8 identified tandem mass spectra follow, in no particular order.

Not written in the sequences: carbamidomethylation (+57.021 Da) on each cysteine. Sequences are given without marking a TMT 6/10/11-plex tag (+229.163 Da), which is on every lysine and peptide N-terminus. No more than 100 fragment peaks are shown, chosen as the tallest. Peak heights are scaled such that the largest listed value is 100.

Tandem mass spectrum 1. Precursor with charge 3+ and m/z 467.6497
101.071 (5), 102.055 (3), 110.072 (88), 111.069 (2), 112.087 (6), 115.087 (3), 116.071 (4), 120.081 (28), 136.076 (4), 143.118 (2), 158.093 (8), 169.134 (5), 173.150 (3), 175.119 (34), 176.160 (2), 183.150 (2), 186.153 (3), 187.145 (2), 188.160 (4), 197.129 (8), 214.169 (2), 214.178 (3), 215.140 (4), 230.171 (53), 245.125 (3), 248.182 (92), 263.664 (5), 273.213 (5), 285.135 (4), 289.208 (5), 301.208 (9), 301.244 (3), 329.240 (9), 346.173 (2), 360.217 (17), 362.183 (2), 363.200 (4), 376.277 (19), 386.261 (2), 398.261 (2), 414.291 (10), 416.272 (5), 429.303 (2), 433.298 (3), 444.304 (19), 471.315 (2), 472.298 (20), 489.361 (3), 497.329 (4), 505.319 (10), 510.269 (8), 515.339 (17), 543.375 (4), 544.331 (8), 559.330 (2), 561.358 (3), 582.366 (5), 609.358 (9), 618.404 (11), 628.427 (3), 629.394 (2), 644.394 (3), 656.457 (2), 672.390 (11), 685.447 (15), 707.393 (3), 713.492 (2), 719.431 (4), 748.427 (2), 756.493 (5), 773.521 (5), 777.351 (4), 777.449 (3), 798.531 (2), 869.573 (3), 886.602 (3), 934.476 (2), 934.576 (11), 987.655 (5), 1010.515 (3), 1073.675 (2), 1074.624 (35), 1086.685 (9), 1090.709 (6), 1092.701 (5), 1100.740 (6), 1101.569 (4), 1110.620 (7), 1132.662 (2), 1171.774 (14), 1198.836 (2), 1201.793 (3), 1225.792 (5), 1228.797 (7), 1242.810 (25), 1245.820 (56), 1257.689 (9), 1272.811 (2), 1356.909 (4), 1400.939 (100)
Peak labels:
112.087,Imm-R-NH3
158.093,y1-NH3
175.119,y1
230.171,whole tag
273.213,a1
301.208,b1
414.291,b2
497.329,b3-H2O
515.339,b3
628.427,b4
685.447,b5
756.493,y5-NH3
773.521,y5
798.531,b6
869.573,b7
886.602,y6
987.655,y7
1100.740,y8
1400.939,p
Peptide matches:
#1 ALTLGLAKR, 90%
Precursor error: -0.6 ppm
Bond coverage: 8 of 8

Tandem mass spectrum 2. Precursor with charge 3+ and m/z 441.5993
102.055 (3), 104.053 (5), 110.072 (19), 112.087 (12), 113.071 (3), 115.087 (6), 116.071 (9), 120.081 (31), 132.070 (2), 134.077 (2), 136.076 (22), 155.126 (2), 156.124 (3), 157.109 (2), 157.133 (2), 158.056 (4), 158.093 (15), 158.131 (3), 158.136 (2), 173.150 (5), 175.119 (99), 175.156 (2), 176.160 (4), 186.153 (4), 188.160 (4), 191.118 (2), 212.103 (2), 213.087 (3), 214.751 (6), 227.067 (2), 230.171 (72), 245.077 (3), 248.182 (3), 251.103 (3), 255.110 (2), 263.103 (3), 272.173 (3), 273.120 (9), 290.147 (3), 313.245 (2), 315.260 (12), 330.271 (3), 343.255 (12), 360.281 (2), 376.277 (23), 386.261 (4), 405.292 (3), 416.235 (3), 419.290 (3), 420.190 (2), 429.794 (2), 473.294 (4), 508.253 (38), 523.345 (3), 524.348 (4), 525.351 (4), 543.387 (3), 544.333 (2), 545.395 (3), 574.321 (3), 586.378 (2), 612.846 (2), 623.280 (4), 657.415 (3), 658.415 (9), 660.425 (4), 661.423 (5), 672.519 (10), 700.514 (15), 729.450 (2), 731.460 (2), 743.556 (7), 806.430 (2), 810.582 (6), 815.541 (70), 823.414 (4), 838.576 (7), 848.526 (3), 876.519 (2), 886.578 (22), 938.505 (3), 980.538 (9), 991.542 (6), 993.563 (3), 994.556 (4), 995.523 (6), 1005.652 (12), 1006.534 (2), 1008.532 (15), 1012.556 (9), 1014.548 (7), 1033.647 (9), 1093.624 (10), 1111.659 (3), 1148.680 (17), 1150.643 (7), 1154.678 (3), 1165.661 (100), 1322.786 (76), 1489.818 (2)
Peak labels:
112.087,Imm-R-NH3
120.081,Imm-F
157.109,y1-H2O
158.093,y1-NH3
175.119,y1
230.171,whole tag
273.120,y2-NH3
290.147,y2
315.260,a1
343.255,b1
420.190,y3-NH3
508.253,y4
544.333,internal-KDA
623.280,y5
672.519,a2
700.514,b2
815.541,b3
886.578,b4
980.538,y6
1005.652,a5
1033.647,b5
1148.680,b6
1322.786,p
Peptide matches:
#1 IKDAFDR, 99%
Precursor error: +0.1 ppm
Bond coverage: 6 of 6

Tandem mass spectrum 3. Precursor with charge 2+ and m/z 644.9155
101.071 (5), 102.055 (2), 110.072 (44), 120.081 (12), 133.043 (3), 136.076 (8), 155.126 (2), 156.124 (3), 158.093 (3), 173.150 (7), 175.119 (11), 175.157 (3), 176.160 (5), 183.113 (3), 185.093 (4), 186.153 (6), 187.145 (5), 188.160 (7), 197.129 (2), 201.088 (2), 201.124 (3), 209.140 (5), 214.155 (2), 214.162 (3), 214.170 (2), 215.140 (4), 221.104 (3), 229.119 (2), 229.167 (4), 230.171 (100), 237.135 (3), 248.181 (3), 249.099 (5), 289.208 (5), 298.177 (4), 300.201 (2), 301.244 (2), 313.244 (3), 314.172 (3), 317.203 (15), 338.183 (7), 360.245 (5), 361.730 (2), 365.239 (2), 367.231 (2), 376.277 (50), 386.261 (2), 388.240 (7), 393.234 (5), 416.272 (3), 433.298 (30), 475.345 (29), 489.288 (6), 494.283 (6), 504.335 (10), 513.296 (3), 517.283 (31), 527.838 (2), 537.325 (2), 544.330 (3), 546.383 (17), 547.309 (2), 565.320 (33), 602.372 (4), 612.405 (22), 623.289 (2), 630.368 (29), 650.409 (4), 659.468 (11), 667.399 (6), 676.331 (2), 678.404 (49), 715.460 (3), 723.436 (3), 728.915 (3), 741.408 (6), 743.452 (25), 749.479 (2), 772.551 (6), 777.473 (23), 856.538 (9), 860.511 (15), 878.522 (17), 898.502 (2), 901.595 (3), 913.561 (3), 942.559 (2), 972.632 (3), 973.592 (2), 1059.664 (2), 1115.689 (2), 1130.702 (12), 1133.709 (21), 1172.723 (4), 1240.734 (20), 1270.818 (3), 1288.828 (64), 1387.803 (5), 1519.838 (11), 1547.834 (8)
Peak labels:
102.055,Imm-E
230.171,whole tag
289.208,a1
314.172,internal-AEL
317.203,b1
360.245,a2
376.277,y1
388.240,b2
416.272,y2-NH3
433.298,y2
489.288,a3
517.283,b3
546.383,y3
602.372,a4
630.368,b4
659.468,y4
715.460,a5
743.452,b5
772.551,y5
856.538,b6
901.595,y6
913.561,b7
972.632,y7
1288.828,p
Peptide matches:
#1 SAELLLGK, 99%
Precursor error: -0.3 ppm
Bond coverage: 7 of 7

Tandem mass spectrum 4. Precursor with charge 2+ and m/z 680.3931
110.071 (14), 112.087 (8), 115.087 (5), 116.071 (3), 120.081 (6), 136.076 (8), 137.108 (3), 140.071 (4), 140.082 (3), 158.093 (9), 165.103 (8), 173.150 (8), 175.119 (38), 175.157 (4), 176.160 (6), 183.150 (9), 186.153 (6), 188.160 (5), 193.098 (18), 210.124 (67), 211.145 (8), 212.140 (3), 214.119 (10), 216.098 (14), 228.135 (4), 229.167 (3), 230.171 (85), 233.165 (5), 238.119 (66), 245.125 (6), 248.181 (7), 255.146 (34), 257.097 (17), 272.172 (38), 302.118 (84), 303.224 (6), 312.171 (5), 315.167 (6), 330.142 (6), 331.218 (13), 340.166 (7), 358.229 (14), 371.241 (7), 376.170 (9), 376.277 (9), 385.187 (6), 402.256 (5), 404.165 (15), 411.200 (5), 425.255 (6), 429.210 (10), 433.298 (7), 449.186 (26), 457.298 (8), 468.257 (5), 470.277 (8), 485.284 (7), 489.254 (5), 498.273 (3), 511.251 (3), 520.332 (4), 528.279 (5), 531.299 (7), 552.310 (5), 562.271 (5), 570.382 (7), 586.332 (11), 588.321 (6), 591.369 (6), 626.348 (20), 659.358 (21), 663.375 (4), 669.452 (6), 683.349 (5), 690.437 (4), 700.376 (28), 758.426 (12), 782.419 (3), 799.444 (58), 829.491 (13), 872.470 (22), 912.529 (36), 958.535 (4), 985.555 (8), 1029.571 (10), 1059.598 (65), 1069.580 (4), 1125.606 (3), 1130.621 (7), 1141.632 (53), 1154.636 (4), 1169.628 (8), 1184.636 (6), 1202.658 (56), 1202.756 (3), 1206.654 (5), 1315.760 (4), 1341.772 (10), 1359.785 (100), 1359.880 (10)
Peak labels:
112.087,Imm-R-NH3
158.093,y1-NH3
175.119,y1
230.171,whole tag
245.125,y2-NH3
303.224,a1
331.218,b1
402.256,b2
531.299,b3
588.321,b4
659.358,b5
758.426,b6
829.491,y8
872.470,b7
958.535,y9
985.555,b8
1029.571,y10
1359.785,p
Peptide matches:
#1 TAEGAVNLISR, 90%
Precursor error: -0.3 ppm
Bond coverage: 9 of 10

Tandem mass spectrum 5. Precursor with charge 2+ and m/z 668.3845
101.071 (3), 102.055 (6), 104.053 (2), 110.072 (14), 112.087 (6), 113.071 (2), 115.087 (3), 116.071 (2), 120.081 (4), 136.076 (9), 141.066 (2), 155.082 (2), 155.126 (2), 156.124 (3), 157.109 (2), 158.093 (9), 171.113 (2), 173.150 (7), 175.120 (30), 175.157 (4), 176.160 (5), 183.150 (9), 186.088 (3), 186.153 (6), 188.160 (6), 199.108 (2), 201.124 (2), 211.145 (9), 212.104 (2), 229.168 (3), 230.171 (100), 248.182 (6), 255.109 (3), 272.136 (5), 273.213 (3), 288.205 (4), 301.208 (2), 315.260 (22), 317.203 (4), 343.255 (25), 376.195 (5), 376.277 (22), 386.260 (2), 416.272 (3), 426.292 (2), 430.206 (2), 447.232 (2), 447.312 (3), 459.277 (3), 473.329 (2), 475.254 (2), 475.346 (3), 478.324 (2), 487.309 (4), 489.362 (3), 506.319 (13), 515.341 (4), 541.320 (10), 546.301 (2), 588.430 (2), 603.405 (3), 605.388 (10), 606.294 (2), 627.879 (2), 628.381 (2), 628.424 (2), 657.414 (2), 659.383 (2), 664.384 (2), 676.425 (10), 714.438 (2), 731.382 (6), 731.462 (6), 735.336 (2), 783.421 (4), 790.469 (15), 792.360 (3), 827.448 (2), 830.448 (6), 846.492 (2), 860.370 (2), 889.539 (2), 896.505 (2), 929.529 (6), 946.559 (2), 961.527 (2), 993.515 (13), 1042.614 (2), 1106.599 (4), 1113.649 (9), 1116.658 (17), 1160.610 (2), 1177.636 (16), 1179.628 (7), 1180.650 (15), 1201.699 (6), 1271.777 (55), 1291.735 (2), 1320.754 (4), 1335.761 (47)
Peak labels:
112.087,Imm-R-NH3
136.076,Imm-Y
157.109,y1-H2O
158.093,y1-NH3
175.120,y1
230.171,whole tag
272.136,y2-NH3
315.260,a1
343.255,b1
430.206,y4-NH3
447.232,y4
478.324,a2
506.319,b2
546.301,y5
605.388,b3
659.383,p-H2O^2+
676.425,b4
731.382,y7
790.469,b5
830.448,y8
889.539,b6
929.529,b7-NH3
946.559,b7
993.515,y9
1335.761,p
Peptide matches:
#1 LYVANVGTNR, 99%
Precursor error: +2.6 ppm
Bond coverage: 8 of 9

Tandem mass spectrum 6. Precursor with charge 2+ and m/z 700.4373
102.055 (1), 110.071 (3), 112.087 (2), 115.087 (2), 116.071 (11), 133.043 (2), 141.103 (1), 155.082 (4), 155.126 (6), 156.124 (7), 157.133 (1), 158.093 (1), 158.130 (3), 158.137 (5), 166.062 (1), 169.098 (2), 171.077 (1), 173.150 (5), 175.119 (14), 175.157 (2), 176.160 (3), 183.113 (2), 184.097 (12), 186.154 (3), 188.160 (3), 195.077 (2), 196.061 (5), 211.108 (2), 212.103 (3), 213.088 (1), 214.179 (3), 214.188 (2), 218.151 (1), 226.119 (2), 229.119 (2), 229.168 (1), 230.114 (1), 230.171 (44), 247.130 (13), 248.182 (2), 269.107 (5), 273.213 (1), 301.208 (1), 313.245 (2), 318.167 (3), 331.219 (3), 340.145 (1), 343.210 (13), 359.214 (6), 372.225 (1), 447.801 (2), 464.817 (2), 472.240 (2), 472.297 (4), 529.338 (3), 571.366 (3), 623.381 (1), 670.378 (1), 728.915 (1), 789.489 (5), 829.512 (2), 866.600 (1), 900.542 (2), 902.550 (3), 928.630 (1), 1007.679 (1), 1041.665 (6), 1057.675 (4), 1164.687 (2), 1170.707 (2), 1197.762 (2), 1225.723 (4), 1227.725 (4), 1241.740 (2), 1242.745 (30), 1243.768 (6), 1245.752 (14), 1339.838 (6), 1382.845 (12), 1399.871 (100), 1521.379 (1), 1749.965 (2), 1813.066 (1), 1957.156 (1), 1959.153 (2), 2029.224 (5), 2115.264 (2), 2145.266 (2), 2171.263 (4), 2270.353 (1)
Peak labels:
102.055,Imm-E
112.087,Imm-R-NH3
158.093,y1-NH3
175.119,y1
230.171,whole tag
331.219,a1
343.210,y3
359.214,b1
464.817,b4^2+
472.297,b2
529.338,b5^2+
571.366,b3
829.512,y5
928.630,b4
1041.665,y7
1057.675,b5
1399.871,p
Peptide matches:
#1 ELVKEPAR, 90%
Precursor error: +0.0 ppm
Bond coverage: 6 of 7

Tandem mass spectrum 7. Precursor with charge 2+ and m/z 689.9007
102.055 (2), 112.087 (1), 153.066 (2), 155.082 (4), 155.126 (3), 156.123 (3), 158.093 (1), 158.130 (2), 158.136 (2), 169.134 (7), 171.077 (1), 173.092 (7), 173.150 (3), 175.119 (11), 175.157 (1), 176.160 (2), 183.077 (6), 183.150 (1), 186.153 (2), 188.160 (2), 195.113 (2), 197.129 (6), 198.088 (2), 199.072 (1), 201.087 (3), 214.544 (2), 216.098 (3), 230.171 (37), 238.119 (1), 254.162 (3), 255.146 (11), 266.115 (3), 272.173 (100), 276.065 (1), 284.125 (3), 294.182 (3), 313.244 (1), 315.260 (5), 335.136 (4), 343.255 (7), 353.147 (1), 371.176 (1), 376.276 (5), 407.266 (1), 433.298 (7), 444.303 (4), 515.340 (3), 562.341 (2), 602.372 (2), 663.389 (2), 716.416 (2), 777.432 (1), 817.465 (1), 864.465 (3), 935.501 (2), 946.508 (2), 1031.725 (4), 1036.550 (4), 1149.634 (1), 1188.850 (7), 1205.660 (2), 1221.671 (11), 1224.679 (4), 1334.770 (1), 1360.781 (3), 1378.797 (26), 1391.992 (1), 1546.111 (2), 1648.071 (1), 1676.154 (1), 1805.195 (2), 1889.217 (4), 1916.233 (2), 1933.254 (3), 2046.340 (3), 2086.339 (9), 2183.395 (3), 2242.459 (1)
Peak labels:
102.055,Imm-E
230.171,whole tag
315.260,a1
343.255,b1
376.276,y1
433.298,y2
444.303,b2
515.340,b3
562.341,y3
602.372,b4
663.389,y4
716.416,b5
777.432,y5
817.465,b6
864.465,y6
935.501,y7
946.508,b7
1036.550,y8
1378.797,p
Peptide matches:
#1 LTASNTEGK, 90%
Precursor error: -0.1 ppm
Bond coverage: 8 of 8

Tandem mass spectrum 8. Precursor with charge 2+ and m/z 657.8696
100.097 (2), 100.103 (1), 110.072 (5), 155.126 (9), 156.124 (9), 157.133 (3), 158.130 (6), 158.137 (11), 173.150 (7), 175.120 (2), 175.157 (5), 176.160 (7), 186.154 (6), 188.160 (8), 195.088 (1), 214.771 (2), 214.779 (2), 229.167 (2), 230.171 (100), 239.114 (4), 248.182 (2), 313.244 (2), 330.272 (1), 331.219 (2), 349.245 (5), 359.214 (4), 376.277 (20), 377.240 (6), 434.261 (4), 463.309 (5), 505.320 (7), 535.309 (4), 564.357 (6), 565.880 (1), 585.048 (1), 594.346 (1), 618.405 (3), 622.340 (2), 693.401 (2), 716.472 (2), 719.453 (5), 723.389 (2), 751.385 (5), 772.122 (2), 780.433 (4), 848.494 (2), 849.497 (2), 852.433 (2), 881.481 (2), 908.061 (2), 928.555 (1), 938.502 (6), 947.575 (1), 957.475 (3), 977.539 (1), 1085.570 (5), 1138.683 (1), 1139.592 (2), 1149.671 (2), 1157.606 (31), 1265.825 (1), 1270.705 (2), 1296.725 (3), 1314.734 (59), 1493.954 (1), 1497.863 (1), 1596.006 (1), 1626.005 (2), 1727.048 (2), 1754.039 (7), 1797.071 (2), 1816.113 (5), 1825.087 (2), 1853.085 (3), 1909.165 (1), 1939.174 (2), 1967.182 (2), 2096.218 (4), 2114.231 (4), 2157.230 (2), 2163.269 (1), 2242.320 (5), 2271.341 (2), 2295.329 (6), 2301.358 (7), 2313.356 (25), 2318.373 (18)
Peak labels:
230.171,whole tag
349.245,a1
376.277,y1
377.240,b1
434.261,b2
463.309,y2
535.309,b3
564.357,y3
594.346,a4
622.340,b4
693.401,y4
723.389,a5
751.385,b5
780.433,y5
852.433,b6
881.481,y6
938.502,y7
1314.734,p
Peptide matches:
#1 FGTSETSK, 90%
Precursor error: +1.0 ppm
Bond coverage: 7 of 7

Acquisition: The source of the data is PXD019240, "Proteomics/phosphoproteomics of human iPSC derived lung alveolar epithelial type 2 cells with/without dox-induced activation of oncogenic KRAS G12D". The specimen is from Homo sapiens. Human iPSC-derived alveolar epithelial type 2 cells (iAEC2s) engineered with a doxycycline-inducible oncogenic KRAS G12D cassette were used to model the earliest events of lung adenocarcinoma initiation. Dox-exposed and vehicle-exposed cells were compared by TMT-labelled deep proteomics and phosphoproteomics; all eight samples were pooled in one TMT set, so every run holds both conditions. The digest was prepared with trypsin. These spectra were measured on Q Exactive HF-X. Note that fragments of known charge are reported as if singly charged.